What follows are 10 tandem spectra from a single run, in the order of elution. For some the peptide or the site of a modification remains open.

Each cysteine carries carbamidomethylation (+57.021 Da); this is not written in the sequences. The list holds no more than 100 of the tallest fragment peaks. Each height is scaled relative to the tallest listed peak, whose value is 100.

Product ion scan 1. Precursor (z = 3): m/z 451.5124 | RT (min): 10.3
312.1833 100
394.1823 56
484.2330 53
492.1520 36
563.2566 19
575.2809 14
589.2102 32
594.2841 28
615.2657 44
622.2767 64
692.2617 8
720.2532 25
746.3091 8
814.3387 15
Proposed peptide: EGS[+79.9663]RPMMGDHR
Reliability: 99%
Backbone bonds with an ion: 4 of 10
Peak annotations: 312.1833: y2 | 484.2330: y4 | 492.1520: b4-18 | 563.2566: y10-98^2 | 589.2102: b5-18 | 615.2657: y5 | 720.2532: b6-18 | 746.3091: y6

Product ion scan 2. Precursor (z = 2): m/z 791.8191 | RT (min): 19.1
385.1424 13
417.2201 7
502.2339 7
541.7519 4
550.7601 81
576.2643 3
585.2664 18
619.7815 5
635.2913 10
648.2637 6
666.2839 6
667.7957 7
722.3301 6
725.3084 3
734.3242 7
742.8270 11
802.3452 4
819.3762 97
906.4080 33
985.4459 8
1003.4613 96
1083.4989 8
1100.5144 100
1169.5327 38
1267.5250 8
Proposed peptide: NSNS[+79.9663]PPSPSSMNQR
Reliability: 95%
Backbone bonds with an ion: 7 of 13
Peak annotations: 385.1424: b4-98 | 417.2201: y3 | 502.2339: y9^2 | 541.7519: y10-18^2 | 550.7601: y10^2 | 585.2664: y11-98^2 | 635.2913: y5 | 666.2839: b7-98 | 722.3301: y6 | 742.8270: prec-98^2 | 802.3452: y7-17 | 819.3762: y7 | 906.4080: y8 | 985.4459: y9-18 | 1003.4613: y9 | 1100.5144: y10 | 1169.5327: y11-98

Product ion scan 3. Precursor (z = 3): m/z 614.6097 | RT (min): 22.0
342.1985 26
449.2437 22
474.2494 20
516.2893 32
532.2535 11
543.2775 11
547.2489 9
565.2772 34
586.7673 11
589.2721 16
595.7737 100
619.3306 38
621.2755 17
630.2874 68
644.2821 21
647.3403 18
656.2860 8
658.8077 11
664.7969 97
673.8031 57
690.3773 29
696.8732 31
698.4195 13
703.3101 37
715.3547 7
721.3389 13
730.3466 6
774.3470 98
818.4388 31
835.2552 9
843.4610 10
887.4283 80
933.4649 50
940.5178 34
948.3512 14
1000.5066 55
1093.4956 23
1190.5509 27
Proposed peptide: ANVLSS[+79.9663]PCDQAGLHHR
Reliability: 95%
Backbone bonds with an ion: 7 of 15
Peak annotations: 449.2437: y3 | 547.2489: y9^2 | 586.7673: y10-18^2 | 595.7737: y10^2 | 619.3306: y5 | 630.2874: y11-98^2 | 673.8031: y12-98^2 | 690.3773: y6 | 730.3466: y13-98^2 | 818.4388: y7 | 933.4649: y8 | 1093.4956: y9 | 1190.5509: y10

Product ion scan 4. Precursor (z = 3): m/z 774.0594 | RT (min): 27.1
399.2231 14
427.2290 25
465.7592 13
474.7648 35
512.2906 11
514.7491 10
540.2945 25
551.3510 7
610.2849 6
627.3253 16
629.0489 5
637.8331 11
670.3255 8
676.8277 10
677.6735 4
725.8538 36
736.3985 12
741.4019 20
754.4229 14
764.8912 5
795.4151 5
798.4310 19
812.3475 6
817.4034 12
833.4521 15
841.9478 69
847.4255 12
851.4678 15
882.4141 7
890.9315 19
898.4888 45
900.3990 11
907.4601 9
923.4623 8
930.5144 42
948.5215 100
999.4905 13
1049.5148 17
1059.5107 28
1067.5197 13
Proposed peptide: FAAHISPAQGS[+79.9663]PKPPPAASPGVR
Reliability: 85%
Competing matches: none of these, probability 15%
Backbone bonds with an ion: 8 of 22
Peak annotations: 465.7592: y10-18^2 | 474.7648: y10^2 | 540.2945: b5 | 627.3253: b6 | 637.8331: b13-98^2 | 677.6735: y20^3 | 736.3985: y8-18 | 741.4019: prec-98^3 | 754.4229: y8 | 795.4151: b8 | 798.4310: y17-98^2 | 833.4521: y9-18 | 841.9478: y18-98^2 | 847.4255: y17^2 | 851.4678: y9 | 882.4141: y18-17^2 | 890.9315: y18^2 | 898.4888: y19-98^2 | 923.4623: b9 | 930.5144: y10-18 | 948.5215: y10 | 1049.5148: b11-98

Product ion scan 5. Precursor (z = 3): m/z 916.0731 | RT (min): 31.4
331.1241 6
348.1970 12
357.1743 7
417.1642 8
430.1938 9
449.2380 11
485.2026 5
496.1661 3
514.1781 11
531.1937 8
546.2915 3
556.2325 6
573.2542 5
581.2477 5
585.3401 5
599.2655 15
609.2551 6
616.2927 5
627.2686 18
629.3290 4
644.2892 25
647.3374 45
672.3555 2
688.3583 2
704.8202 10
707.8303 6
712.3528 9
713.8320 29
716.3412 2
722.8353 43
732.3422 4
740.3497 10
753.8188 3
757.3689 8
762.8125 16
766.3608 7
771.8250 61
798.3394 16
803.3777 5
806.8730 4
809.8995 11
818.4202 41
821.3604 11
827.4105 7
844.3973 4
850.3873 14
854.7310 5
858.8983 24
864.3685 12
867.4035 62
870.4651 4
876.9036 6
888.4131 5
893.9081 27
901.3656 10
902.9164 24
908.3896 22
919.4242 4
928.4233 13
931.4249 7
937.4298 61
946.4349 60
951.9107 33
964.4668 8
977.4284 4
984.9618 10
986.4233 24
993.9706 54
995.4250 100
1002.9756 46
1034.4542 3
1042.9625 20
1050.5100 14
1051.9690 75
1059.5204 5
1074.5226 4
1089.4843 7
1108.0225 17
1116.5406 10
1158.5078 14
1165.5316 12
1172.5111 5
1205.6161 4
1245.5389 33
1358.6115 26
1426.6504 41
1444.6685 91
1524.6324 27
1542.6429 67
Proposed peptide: ASEENLLSSSSVPSADRDSS[+79.9663]PTTNSK
Reliability: 65%
Competing matches: ASEENLLSSSSVPSADRDS[+79.9663]SPTTNSK, probability 25%
The site of the modification is ambiguous.
Peak annotations (best match): 357.1743: int. ENL | 417.1642: b4 | 449.2380: y4 | 514.1781: b5-17 | 616.2927: a6 | 627.2686: b6-17 | 629.3290: y6-18 | 644.2892: b6 | 647.3374: y6 | 722.8353: y14-98^2 | 740.3497: b7-17 | 757.3689: b7 | 762.8125: y14-18^2 | 771.8250: y14^2 | 821.3604: y15^2 | 844.3973: b8 | 901.3656: y8 | 902.9164: y18-98^2 | 908.3896: y17^2 | 931.4249: b9 | 946.4349: y19-98^2 | 951.9107: y18^2 | 986.4233: y19-18^2 | 995.4250: y19^2 | 1002.9756: y20-98^2 | 1042.9625: y20-18^2 | 1051.9690: y20^2 | 1059.5204: y21-98^2 | 1074.5226: y10-98 | 1116.5406: y22-98^2 | 1165.5316: y22^2 | 1172.5111: y10 | 1444.6685: y14-98 | 1524.6324: y14-18 | 1542.6429: y14

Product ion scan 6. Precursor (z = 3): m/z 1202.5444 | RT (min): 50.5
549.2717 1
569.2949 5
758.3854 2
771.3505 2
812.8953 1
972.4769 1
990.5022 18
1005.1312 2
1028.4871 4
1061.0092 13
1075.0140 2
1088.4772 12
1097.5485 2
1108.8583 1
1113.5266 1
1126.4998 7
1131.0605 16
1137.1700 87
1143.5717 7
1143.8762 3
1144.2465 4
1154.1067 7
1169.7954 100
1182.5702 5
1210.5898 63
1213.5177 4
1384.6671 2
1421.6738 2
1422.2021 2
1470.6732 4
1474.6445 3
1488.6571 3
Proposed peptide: LVDVS[+79.9663]PDRGS[+79.9663]PPSRVPQALNFSPEESDSTFSK
Reliability: 90%
Backbone bonds with an ion: 7 of 31
Peak annotations: 569.2949: y5 | 771.3505: y7 | 812.8953: b15-98^2 | 1061.0092: y19-18^2 | 1088.4772: b10-98 | 1113.5266: y20^2 | 1126.4998: y10 | 1210.5898: y22^2 | 1213.5177: y11 | 1474.6445: y13

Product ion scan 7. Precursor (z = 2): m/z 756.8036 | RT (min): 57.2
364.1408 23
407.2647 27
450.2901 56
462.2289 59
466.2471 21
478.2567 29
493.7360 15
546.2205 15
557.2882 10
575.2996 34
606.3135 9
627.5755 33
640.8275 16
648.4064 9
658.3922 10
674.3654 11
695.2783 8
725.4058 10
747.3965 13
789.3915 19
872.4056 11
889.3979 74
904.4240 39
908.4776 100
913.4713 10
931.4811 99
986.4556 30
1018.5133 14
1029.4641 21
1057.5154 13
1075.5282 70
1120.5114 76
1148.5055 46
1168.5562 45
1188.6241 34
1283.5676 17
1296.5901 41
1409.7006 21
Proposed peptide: MYS[+79.9663]FDDVLEEGK
Reliability: 99%
Backbone bonds with an ion: 4 of 11
Peak annotations: 557.2882: y5-18 | 575.2996: y5 | 674.3654: y6 | 789.3915: y7 | 904.4240: y8 | 1120.5114: y10-98 | 1283.5676: y11-98

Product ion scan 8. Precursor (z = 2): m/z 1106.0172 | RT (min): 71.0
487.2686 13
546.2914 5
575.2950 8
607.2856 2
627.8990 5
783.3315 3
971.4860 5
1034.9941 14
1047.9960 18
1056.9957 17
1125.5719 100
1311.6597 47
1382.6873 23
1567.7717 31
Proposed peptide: TYS[+79.9663]LVGQAWPGPLADMAPTR
Reliability: 55%
Competing matches: T[+79.9663]YSLVGQAWPGPLADMAPTR, probability 30%; TY[+79.9663]SLVGQAWPGPLADMAPTR, probability 5%
The site of the modification is ambiguous.
Peak annotations (best match): 546.2914: b5-98 | 575.2950: y5 | 971.4860: y9 | 1125.5719: y11 | 1311.6597: y12 | 1382.6873: y13 | 1567.7717: y15

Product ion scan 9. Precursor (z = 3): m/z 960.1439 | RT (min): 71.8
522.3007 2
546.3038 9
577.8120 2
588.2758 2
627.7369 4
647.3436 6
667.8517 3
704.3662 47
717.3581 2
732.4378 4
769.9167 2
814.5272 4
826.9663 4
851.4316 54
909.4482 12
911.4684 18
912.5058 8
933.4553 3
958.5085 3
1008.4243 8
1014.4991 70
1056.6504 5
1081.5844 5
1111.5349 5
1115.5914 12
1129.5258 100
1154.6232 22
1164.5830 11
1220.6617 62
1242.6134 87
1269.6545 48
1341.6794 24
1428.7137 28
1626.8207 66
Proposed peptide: NKPLS[+79.9663]PIKLT[+79.9663]PTSVLDYFGTGSVQR
Reliability: 98%
Backbone bonds with an ion: 11 of 24
Peak annotations: 522.3007: b5-98 | 546.3038: y5 | 577.8120: b10-98^2 | 588.2758: int. PLS[+79.9663]PI | 647.3436: y6 | 704.3662: y7 | 732.4378: b7-98 | 769.9167: b14-98^2 | 851.4316: y8 | 958.5085: b8 | 1014.4991: y9 | 1129.5258: y10 | 1154.6232: b10-98 | 1164.5830: y21-98^2 | 1242.6134: y11 | 1269.6545: y23-98^2 | 1341.6794: y12 | 1428.7137: y13 | 1626.8207: y15

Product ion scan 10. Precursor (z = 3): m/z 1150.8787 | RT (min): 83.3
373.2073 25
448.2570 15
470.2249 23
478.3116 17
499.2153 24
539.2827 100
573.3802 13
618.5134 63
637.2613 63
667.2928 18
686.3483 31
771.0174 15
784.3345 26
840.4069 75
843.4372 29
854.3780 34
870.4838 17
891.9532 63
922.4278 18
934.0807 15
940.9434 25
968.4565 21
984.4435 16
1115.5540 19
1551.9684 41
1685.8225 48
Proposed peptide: ILDPNTGEPAPVLSS[+79.9663]PPPADVSTFLAFPS[+79.9663]PEK
Reliability: 35%
Competing matches: ILDPNTGEPAPVLS[+79.9663]SPPPADVSTFLAFPS[+79.9663]PEK, probability 10%; ILDPNTGEPAPVLSSPPPADVS[+79.9663]TFLAFPS[+79.9663]PEK, probability 10%; none of these, probability 45%
The site of the modification is ambiguous.
Peak annotations (best match): 373.2073: y3 | 470.2249: int. PADVS | 499.2153: int. PNTGE | 539.2827: y5-98 | 637.2613: y5 | 686.3483: y6-98 | 784.3345: y6 | 840.4069: b8 | 870.4838: y8-98 | 968.4565: y8

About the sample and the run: The sample was sourced from Homo sapiens. Sample details: strain: P31/FUJ; material: acute myeloid leukaemia cell line cells; health: acute myeloid leukaemia; treatment: cytarabine; dose: 2 µM; time: 2 h; extract: phosphopeptide enrichment (TiO2). Enzyme used for proteolysis: trypsin. Recorded on Q Exactive.